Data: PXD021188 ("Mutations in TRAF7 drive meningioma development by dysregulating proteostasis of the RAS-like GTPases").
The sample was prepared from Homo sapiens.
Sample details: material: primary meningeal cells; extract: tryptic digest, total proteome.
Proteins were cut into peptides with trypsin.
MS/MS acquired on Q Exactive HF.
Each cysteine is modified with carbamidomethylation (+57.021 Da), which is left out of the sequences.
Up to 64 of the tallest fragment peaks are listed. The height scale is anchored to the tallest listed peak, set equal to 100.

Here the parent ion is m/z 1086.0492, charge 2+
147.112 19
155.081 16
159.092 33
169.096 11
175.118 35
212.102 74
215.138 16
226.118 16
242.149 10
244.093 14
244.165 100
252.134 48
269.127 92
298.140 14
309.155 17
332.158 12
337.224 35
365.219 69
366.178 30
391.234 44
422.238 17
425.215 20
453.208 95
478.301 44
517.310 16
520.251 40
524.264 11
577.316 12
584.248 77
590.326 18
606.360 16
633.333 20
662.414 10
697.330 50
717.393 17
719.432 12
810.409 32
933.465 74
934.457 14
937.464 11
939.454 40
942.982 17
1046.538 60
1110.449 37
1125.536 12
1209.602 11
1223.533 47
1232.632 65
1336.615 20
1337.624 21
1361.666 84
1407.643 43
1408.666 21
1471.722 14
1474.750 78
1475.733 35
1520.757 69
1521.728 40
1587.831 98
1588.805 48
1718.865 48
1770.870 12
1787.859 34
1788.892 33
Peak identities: 175.118 y1, 517.310 y4, 717.393 y6, 933.465 y8, 1046.538 y9, 1232.632 y10, 1361.666 y11, 1474.750 y12, 1587.831 y13, 1718.865 y14, 453.208 b4, 584.248 b5, 697.330 b6, 810.409 b7, 939.454 b8, 1125.536 b9, 298.140 b3-H2O, 425.215 a4, 215.138 internal TL, 159.092 immonium W
Candidate sequences:
1) DTVHMLLEWLSEAEQTLR [99%]
Mods: none; Theoretical neutral mass: 2170.0729 Da; Mass error: +5.1 ppm; Explained intensity: 42%; Bond coverage: 10 of 17; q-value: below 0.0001; Protein match: Microtubule-actin cross-linking factor 1, isoforms 6/7 (MACF1, O94854); Protein positions: 2903-2920; Neutral mass: 2170.084 Da